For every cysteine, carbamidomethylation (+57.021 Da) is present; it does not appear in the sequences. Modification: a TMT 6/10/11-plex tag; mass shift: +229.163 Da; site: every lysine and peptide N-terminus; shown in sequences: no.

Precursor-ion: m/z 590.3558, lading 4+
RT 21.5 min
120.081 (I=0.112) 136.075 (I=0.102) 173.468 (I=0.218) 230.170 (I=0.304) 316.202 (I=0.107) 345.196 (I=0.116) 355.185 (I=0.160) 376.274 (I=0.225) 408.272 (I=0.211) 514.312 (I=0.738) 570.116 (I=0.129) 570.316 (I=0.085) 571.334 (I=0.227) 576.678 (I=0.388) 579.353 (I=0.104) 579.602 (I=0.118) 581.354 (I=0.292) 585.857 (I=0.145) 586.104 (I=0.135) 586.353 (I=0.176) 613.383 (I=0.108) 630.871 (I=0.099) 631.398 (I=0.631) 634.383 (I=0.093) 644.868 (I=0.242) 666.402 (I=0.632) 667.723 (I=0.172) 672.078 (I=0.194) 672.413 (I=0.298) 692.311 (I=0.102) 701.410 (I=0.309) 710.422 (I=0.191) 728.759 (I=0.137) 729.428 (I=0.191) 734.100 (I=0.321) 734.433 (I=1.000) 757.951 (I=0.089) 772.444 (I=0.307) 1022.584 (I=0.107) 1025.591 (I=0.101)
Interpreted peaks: 120.081 -> imm. F; 230.170 -> cleaved tag; 316.202 -> y4(2+); 345.196 -> b1; 376.274 -> y1; 408.272 -> b3(2+); 514.312 -> b5(2+); 571.334 -> b6(2+); 576.678 -> b11(3+); 585.857 -> precursor-18(4+); 586.104 -> precursor-17(4+); 586.353 -> precursor-17(4+) isotope; 613.383 -> y4-18; 631.398 -> y4; 634.383 -> y13(3+); 644.868 -> b7(2+); 666.402 -> y10(2+); 672.078 -> y14(3+); 672.413 -> y14(3+) isotope; 701.410 -> b8(2+); 757.951 -> b9(2+); 772.444 -> y12(2+)
Candidate sequences: {"DIKPDNFLIGRPGTK": "99%"}
Modifications: only the fixed ones; Monoisotopic mass: 2357.4040 Da; Precursor mass error: -4.2 ppm; Matched intensity: 61%; Backbone bonds with an ion: 10 of 14; Protein's organism: Chaetomium thermophilum; Neutral mass: 2357.394 Da; Order not fixed by the main ion series: P4-D5, G10-R11, P12-T14

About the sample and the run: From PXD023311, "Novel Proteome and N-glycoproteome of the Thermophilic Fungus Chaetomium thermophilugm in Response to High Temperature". The sample derives from Thermochaetoides thermophila. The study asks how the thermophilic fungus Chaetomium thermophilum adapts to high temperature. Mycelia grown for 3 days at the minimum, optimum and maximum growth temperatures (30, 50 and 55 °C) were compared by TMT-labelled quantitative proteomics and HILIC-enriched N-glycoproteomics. Conditions of this sample: strain: CGMCC 3.17990; material: mycelium; medium: CCM medium; time: 3 days growth; temperature: 30, 50 and 55 °C mixed in one TMT set; fraction: 3. Enzyme: trypsin. Acquisition details: instrument Q Exactive Plus, fragmentation HCD.